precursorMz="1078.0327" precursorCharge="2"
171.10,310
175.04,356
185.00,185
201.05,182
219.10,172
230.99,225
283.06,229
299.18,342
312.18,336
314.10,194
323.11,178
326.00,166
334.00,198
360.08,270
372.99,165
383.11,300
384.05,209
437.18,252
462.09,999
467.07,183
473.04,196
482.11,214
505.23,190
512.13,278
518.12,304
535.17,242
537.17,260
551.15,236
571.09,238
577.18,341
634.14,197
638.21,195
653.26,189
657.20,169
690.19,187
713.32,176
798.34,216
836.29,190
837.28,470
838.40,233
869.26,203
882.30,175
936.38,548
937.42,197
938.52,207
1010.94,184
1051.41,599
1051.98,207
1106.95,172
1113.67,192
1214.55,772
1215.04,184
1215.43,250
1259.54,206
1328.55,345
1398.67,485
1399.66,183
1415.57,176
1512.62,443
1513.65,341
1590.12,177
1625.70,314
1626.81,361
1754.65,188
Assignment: AVETELNALYDVFLDASER (firm)
Modifications: none | Theoretical neutral mass: 2154.0481 Da | Error: +1.3 ppm | Explained intensity: 47% | Cleavages seen: 13 of 18 | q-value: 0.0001 | Observed mass: 2154.051 Da | Order not shown by the fragments: A1-V2, E3-T4, A8-L9, A16-E18
Interpreted peaks:
462.09: y4
1214.55: y10
1051.41: y9
936.38: y8
1398.67: y12
837.28: y7
1512.62: y13
1626.81: y14 M+1
175.04: y1
577.18: y5
1513.65: y13 M+1
1625.70: y14
171.10: b2
383.11: b4-H2O
512.13: b5-H2O
838.40: y7 M+1
283.06: b3-NH3
937.42: y8 M+1
1754.65: y15
690.19: y6
1399.66: y12 M+1

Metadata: Proteins were proteolysed with trypsin. The peptide ions were fragmented by HCD. Low-resolution MS/MS; allow 0.5 m/z on fragment masses.